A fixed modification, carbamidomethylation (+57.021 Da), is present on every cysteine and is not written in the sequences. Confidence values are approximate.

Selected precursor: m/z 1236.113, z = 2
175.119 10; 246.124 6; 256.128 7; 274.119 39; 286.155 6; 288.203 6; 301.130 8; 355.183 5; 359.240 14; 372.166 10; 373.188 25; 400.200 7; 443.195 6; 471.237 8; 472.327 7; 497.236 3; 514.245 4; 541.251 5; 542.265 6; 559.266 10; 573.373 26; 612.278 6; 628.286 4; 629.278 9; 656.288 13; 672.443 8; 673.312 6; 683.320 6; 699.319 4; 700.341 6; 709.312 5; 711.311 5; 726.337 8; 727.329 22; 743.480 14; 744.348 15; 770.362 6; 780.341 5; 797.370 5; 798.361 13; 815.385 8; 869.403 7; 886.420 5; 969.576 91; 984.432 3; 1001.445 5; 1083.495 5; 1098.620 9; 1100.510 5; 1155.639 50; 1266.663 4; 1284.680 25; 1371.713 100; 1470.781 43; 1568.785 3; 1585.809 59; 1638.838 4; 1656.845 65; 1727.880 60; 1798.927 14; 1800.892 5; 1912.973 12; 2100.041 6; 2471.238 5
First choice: SWVWNAAADVSEGEPEAVTLAIR [confident]
Intensity explained: 88% | Species: Sordaria macrospora
Fragment assignments:
| m/z | ion |
|---|---|
| 175.119 | y1 |
| 246.124 | a2 |
| 274.119 | b2 |
| 286.155 | WV internal |
| 288.203 | y2 |
| 301.130 | WN internal |
| 359.240 | y3 |
| 372.166 | WNA internal |
| 373.188 | b3 |
| 400.200 | VWN internal |
| 471.237 | VWNA internal |
| 472.327 | y4 |
| 541.251 | b4-H2O |
| 559.266 | b4 |
| 573.373 | y5 |
| 656.288 | b5-NH3 |
| 672.443 | y6 |
| 673.312 | b5 |
| 726.337 | b6-H2O |
| 743.480 | y7 |
| 744.348 | b6 |
| 797.370 | b7-H2O |
| 798.361 | b7-NH3 |
| 815.385 | b7 |
| 869.403 | b8-NH3 |
| 886.420 | b8 |
| 969.576 | y9 |
| 984.432 | b9-NH3 |
| 1001.445 | b9 |
| 1083.495 | b10-NH3 |
| 1098.620 | y10 |
| 1100.510 | b10 |
| 1155.639 | y11 |
| 1266.663 | y12-H2O |
| 1284.680 | y12 |
| 1371.713 | y13 |
| 1470.781 | y14 |
| 1568.785 | y15-NH3 |
| 1585.809 | y15 |
| 1638.838 | y16-H2O |
| 1656.845 | y16 |
| 1727.880 | y17 |
| 1798.927 | y18 |
| 1912.973 | y19 |
| 2471.238 | prec |

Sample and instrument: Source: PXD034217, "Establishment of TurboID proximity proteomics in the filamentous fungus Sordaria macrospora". The sample analysed here came from Sordaria macrospora. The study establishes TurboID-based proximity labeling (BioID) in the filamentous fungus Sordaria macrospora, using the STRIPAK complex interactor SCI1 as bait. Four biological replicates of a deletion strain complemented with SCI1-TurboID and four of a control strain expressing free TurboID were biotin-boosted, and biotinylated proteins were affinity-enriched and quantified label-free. Experimental condition: material: mycelium; medium: Sordaria Westergaard's medium with 50 nM biotin and 40 mg/L arginine; time: 4 days growth; treatment: biotin boost 10 µM, 30 min; extract: biotin affinity purification (Strep-Tactin). Cleavage enzyme: trypsin. Instrument of acquisition: Q Exactive HF. Fragment peaks have been charge-reduced to 1+ wherever their charge could be determined.